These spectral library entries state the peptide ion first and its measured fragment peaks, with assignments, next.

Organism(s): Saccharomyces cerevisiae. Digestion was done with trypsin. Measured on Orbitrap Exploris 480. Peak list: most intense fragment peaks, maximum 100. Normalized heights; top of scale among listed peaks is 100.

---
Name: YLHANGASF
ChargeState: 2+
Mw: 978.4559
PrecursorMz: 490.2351
mzs: [938.53, 814.39, 796.38, 775.39, 735.42, 727.35, 710.44, 710.31, 709.34, 699.36, 682.33, 678.40, 656.32, 639.29, 628.32, 599.30, 584.30, 579.33, 571.31, 564.29, 547.28, 538.24, 531.32, 522.31, 521.25, 520.22, 508.29, 485.25, 456.73, 451.20, 440.23, 424.74, 424.25, 423.21, 420.00, 414.21, 410.25, 406.18, 396.89, 396.20, 383.16, 380.17, 372.22, 359.11, 350.18, 343.16, 341.67, 338.18, 337.15, 323.14, 321.16, 306.15, 305.14, 284.09, 277.16, 254.12, 253.12, 251.15, 249.16, 243.11, 235.11, 234.15, 227.07, 223.70, 217.08, 215.14, 209.13, 209.11, 207.11, 201.09, 199.07, 189.10, 187.14, 181.11, 175.12, 166.09, 159.07, 149.06, 147.11, 138.07, 136.08, 133.09, 131.37, 131.08, 130.09, 129.10, 122.58, 120.08, 110.07, 102.06, 101.07]
intensities: [3, 6, 11, 7, 23, 17, 4, 3, 3, 11, 5, 4, 23, 6, 6, 6, 3, 40, 3, 3, 3, 4, 4, 3, 3, 5, 11, 11, 3, 9, 4, 3, 4, 3, 4, 33, 3, 3, 3, 5, 3, 6, 4, 2, 6, 6, 15, 2, 9, 3, 4, 2, 3, 10, 2, 3, 49, 3, 8, 3, 10, 4, 10, 3, 3, 6, 3, 11, 15, 2, 5, 4, 17, 3, 10, 100, 3, 2, 9, 2, 26, 3, 3, 2, 9, 33, 3, 100, 35, 11, 4]
annotation: [null, "b8+", "b8-H2O+", null, null, "b7+", null, null, "b7-H2O+", "a7+", null, null, "b6+", "b6-NH3+", "a6+", "b5+", null, null, null, null, null, null, null, null, null, null, null, "b4+", null, null, null, null, null, null, null, "b3+", null, null, null, "b3-H2O+", null, "internal HANG", null, null, null, "y7-H2O++", null, null, null, null, null, null, null, null, "b2+", null, "y2+", "internal LH", "a2+", "internal ANG", "y2-H2O+", null, null, null, null, null, null, "internal HA", null, null, null, null, null, "internal HA-CO", null, "y1+", "internal AS", null, null, null, "imm Y", null, null, "internal AS-CO", null, null, null, "imm F", "imm H", null, null]
Chance of being right: 99%

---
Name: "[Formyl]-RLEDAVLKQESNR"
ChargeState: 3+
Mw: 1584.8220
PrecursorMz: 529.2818
mzs: [1501.64, 994.56, 960.54, 953.54, 874.47, 847.46, 846.45, 844.49, 843.49, 841.46, 840.46, 831.40, 825.44, 797.45, 761.39, 744.36, 728.38, 727.38, 712.36, 712.21, 711.37, 710.35, 684.37, 676.34, 644.82, 633.29, 616.27, 613.29, 605.82, 598.26, 596.27, 575.30, 565.91, 542.26, 541.30, 532.81, 525.23, 524.27, 523.61, 523.28, 522.79, 505.24, 437.74, 427.22, 418.21, 381.20, 377.19, 376.19, 372.69, 364.67, 363.68, 319.14, 310.18, 308.15, 289.17, 272.14, 242.19, 217.08, 199.18, 197.16, 197.13, 189.09, 187.14, 185.10, 183.15, 175.12, 171.11, 171.08, 158.09, 157.13, 154.05, 147.11, 145.10, 143.12, 136.08, 130.09, 129.11, 129.10, 126.06, 120.08, 110.07, 102.06, 101.07]
intensities: [3, 3, 3, 10, 22, 11, 3, 4, 5, 24, 5, 4, 35, 26, 50, 4, 21, 8, 82, 4, 5, 3, 28, 4, 3, 93, 19, 64, 4, 3, 4, 3, 7, 39, 7, 4, 4, 3, 18, 7, 4, 29, 5, 3, 4, 16, 3, 15, 5, 3, 3, 4, 9, 4, 3, 3, 11, 22, 4, 3, 3, 25, 5, 2, 6, 8, 4, 5, 3, 4, 5, 12, 3, 4, 7, 4, 6, 100, 4, 12, 4, 5, 4]
annotation: [null, null, null, "b8+", "y7+", null, null, null, null, null, null, null, "b7+", "a7+", "y6+", "y6-NH3+", null, null, "b6+", null, null, null, "a6+", null, null, "y5+", "y5-NH3+", "b5+", "b10++", null, "b5-NH3+", null, null, "b4+", "b9++", null, "b4-NH3+", null, "prec-NH3+++", "prec-H2O+++", "y9++", "y4+", "y7++", null, null, "y6++", null, "y3+", "y6-NH3++", null, null, null, null, "y5-H2O++", "y2+", "y2-NH3+", "internal LK", "internal ES", null, null, null, "internal ES-CO", null, "b1+", null, "y1+", "internal AV", null, "y1-NH3+", null, null, null, null, "internal AV-CO", null, null, "imm R", null, null, null, null, "imm E", "imm Q"]
Chance of being right: 85%